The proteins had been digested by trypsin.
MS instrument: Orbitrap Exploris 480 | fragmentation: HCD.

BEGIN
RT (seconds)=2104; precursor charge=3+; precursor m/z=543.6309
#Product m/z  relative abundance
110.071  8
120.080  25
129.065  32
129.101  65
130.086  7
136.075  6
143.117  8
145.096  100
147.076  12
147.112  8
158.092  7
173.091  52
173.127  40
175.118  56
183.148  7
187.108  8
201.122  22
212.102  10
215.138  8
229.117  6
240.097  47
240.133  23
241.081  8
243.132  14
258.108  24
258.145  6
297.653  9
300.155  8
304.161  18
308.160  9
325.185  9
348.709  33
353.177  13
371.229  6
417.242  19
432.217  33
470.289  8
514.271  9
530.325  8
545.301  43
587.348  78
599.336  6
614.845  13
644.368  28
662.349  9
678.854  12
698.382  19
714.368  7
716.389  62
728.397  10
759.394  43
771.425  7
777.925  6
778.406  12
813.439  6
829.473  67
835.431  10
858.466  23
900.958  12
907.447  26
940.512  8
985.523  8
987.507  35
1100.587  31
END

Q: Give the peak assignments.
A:
175.118,y1 +R
304.161,y2 +E
432.217,y3 +Q
545.301,y4 +I
644.368,y5 +V
759.394,y6 +D
858.466,y7 +V
987.507,y8 +E
1100.587,y9 +L
614.845,y10++ +K
173.091,b2 +TA
771.425,b7
985.523,b9 +VD
599.336,b11++ +VI
158.092,y1-NH3
145.096,a2
300.155,internal AVE
371.229,internal EKL

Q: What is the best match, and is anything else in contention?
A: TAVEKLEVDVIQER
Conf.: 99%

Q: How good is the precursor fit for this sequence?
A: The calculated value is m/z 543.6333, and the resulting error is -4.4 ppm.

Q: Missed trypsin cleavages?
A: Missed cleavage count: 1; located after K5.

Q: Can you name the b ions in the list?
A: b2, b7, b9 and b11.